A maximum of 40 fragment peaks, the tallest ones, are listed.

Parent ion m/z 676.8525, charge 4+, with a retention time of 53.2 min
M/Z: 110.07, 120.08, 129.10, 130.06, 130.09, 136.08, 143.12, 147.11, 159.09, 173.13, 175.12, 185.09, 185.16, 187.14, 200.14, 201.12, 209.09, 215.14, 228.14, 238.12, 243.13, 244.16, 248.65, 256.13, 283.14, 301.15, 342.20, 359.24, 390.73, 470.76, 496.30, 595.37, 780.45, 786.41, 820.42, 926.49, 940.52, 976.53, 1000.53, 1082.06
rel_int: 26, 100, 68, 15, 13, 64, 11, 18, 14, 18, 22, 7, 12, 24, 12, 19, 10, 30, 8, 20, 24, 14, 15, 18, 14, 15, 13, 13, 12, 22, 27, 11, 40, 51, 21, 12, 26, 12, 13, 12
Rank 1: DK(cam)LEYFEERPFAAASIGQVHLAR
Confidence: very low, 15%
Next best: D(cam)KLEYFEERPFAAASIGQVHLAR (very low, 15%); (cam)-DKLEYFEERPFAAASIGQVHLAR (very low, 10%)
The fragments leave the site open.
Precursor neutral mass: 2703.381 Da
Matched peaks (first sequence):
| m/z | ion |
|---|---|
| 175.12 | y1 |
| 359.24 | y3 |
| 496.30 | y4 |
| 248.65 | y4^2+ |
| 595.37 | y5 |
| 780.45 | y7 |
| 390.73 | y7^2+ |
| 926.49 | y17^2+ |
| 301.15 | b2 |
| 820.42 | b21^3+ |
| 283.14 | b2-H2O |
| 173.13 | internal SI-CO |
| 200.14 | internal QV-CO |
| 201.12 | internal SI |
| 215.14 | internal LE-CO |
| 228.14 | internal QV |
| 243.13 | internal LE |
| 110.07 | H immonium |
| 120.08 | F immonium |
| 136.08 | Y immonium |

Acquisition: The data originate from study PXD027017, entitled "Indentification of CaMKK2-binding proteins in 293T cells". Species: Homo sapiens. Flag immunoprecipitation from 293T cells overexpressing Flag-EV or Flag-CaMKK2; SDS-PAGE separation, in-gel digestion, peptide extraction; LC-MS/MS on Q Exactive; Proteome Discoverer 2.1. Sample details: strain: HEK293T; material: cells; genotype: Flag empty vector; treatment: pull-down control (Flag empty vector); extract: anti-Flag immunoprecipitate. Peptides were produced with trypsin as the protease. Run on Q Exactive, fragmented with HCD.